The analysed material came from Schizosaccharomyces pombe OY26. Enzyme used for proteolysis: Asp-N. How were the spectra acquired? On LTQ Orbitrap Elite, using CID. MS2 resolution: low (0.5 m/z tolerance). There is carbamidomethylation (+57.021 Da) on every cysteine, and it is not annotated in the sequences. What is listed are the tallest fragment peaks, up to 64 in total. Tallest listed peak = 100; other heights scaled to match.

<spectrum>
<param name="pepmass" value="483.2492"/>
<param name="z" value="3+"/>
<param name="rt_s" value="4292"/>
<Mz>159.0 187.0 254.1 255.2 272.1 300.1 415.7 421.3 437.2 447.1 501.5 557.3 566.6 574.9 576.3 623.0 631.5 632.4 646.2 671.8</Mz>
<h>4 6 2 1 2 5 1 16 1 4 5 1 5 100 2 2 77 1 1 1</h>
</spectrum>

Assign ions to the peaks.
159.0 → a2
187.0 → b2
300.1 → b3
421.3 → y10^3+
574.9 → y9^2+
631.5 → y10^2+
646.2 → y5

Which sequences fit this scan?
  DAIFKLNAQYHQ	almost certain, 99%

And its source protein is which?
Aspartate aminotransferase, cytoplasmic (aat2, O42652), residues 15 to 26.

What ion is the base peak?
Identity of m/z 574.9: y9^2+ - the last 9 residues (FKLNAQYHQ), charge 2+.

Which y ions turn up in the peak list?
y5, y9 and y10.

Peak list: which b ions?
b2 and b3.